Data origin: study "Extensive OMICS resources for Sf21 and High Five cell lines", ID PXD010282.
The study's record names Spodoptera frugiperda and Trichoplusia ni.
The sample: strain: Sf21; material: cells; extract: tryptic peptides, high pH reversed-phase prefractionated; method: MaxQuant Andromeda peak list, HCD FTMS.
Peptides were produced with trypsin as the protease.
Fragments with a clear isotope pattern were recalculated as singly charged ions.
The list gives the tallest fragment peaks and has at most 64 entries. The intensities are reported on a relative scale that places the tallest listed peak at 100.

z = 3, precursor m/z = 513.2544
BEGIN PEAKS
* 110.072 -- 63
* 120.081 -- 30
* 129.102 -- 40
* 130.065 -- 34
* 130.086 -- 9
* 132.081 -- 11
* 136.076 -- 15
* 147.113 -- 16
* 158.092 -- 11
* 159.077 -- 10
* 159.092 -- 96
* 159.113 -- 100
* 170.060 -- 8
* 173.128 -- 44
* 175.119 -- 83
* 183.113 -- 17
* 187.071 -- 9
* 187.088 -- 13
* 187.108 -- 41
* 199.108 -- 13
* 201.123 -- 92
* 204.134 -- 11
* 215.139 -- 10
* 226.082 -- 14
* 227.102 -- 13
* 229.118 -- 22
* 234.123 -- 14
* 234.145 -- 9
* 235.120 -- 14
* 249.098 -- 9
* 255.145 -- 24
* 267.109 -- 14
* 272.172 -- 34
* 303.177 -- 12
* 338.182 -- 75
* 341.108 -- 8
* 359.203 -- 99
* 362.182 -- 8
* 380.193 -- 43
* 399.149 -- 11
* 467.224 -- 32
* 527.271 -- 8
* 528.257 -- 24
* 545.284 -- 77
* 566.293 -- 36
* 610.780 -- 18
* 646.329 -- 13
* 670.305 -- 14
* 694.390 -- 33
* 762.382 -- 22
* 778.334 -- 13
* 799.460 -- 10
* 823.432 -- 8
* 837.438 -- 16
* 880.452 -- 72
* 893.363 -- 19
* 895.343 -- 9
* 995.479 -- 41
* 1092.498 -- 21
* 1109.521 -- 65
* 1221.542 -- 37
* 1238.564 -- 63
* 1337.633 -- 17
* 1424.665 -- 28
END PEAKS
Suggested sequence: ISVENDGEKVEYR
Probability correct: 99%
Next best: none close
Mods: none
Calculated mass: 1536.7420 Da
Error: -0.4 ppm
Explained intensity: 52%
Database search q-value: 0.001
Taxon: Spodoptera frugiperda
Fragment ions:
BEGIN PEAKS
* 110.072 -- 63 = unassigned
* 120.081 -- 30 = unassigned
* 129.102 -- 40 = unassigned
* 130.065 -- 34 = unassigned
* 130.086 -- 9 = unassigned
* 132.081 -- 11 = unassigned
* 136.076 -- 15 = imm. Y
* 147.113 -- 16 = unassigned
* 158.092 -- 11 = y1-17
* 159.077 -- 10 = int GE-28
* 159.092 -- 96 = unassigned
* 159.113 -- 100 = int SV-28
* 170.060 -- 8 = unassigned
* 173.128 -- 44 = a2
* 175.119 -- 83 = y1
* 183.113 -- 17 = b2-18
* 187.071 -- 9 = int GE
* 187.088 -- 13 = unassigned
* 187.108 -- 41 = int SV
* 199.108 -- 13 = unassigned
* 201.123 -- 92 = b2
* 204.134 -- 11 = unassigned
* 215.139 -- 10 = unassigned
* 226.082 -- 14 = unassigned
* 227.102 -- 13 = unassigned
* 229.118 -- 22 = int VE
* 234.123 -- 14 = unassigned
* 234.145 -- 9 = unassigned
* 235.120 -- 14 = unassigned
* 249.098 -- 9 = unassigned
* 255.145 -- 24 = unassigned
* 267.109 -- 14 = unassigned
* 272.172 -- 34 = unassigned
* 303.177 -- 12 = unassigned
* 338.182 -- 75 = y2
* 341.108 -- 8 = unassigned
* 359.203 -- 99 = unassigned
* 362.182 -- 8 = unassigned
* 380.193 -- 43 = unassigned
* 399.149 -- 11 = unassigned
* 467.224 -- 32 = y3
* 527.271 -- 8 = unassigned
* 528.257 -- 24 = unassigned
* 545.284 -- 77 = unassigned
* 566.293 -- 36 = y4
* 610.780 -- 18 = y10-18^2
* 646.329 -- 13 = unassigned
* 670.305 -- 14 = unassigned
* 694.390 -- 33 = y5
* 762.382 -- 22 = unassigned
* 778.334 -- 13 = unassigned
* 799.460 -- 10 = unassigned
* 823.432 -- 8 = y6
* 837.438 -- 16 = unassigned
* 880.452 -- 72 = y7
* 893.363 -- 19 = unassigned
* 895.343 -- 9 = unassigned
* 995.479 -- 41 = y8
* 1092.498 -- 21 = y9-17
* 1109.521 -- 65 = y9
* 1221.542 -- 37 = y10-17
* 1238.564 -- 63 = y10
* 1337.633 -- 17 = y11
* 1424.665 -- 28 = y12
END PEAKS